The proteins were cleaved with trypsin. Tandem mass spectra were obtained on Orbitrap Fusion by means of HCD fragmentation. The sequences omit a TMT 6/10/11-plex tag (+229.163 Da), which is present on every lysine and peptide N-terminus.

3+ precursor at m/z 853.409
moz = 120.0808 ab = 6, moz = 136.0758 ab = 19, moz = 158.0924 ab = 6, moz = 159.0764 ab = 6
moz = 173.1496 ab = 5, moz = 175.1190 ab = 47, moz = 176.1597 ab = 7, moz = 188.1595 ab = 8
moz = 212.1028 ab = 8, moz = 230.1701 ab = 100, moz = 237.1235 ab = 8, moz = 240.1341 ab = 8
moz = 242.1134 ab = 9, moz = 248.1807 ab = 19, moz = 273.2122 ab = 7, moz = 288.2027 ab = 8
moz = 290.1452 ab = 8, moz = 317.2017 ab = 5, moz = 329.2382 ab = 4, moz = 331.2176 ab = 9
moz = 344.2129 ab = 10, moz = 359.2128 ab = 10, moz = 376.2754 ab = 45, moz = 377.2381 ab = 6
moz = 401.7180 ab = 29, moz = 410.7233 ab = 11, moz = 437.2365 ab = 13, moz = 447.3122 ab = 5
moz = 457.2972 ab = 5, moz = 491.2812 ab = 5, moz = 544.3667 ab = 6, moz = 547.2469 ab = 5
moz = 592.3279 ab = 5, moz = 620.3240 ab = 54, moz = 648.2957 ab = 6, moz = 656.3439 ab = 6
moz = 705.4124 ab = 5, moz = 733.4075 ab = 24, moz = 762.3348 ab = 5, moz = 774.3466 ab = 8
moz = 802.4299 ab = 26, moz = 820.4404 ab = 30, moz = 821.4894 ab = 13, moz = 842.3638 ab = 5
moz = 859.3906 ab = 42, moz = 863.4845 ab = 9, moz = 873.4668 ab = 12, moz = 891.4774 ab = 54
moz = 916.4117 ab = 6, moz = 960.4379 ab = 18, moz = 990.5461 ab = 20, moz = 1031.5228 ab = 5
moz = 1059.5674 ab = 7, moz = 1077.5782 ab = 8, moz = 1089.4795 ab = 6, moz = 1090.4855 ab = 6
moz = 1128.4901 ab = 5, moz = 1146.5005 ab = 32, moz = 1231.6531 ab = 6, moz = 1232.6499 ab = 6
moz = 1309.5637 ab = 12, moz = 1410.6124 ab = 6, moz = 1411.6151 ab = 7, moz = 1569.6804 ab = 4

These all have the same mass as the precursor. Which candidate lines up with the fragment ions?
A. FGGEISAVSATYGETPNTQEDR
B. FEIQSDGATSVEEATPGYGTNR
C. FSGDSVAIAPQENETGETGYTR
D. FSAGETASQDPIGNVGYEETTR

A fits best.

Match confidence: 99%
Peak labels: 120.0808 -> imm. F | 136.0758 -> imm. Y | 158.0924 -> y1-NH3 | 159.0764 -> internal-SA | 175.1190 -> y1 | 212.1028 -> internal-PN | 230.1701 -> tag ion | 290.1452 -> y2 | 377.2381 -> b1 | 491.2812 -> b3 | 547.2469 -> y4 | 592.3279 -> a4 | 620.3240 -> b4 | 648.2957 -> y5 | 705.4124 -> a5 | 733.4075 -> b5 | 762.3348 -> y6 | 802.4299 -> b6-H2O | 820.4404 -> b6 | 842.3638 -> y7-NH3 | 859.3906 -> y7 | 863.4845 -> a7 | 873.4668 -> b7-H2O | 891.4774 -> b7 | 960.4379 -> y8 | 990.5461 -> b8 | 1059.5674 -> b9-H2O | 1077.5782 -> b9 | 1089.4795 -> y9 | 1090.4855 -> y9 isotope | 1128.4901 -> y10-H2O | 1146.5005 -> y10 | 1231.6531 -> b11-H2O | 1232.6499 -> b11-H2O isotope | 1309.5637 -> y11 | 1410.6124 -> y12 | 1411.6151 -> y12 isotope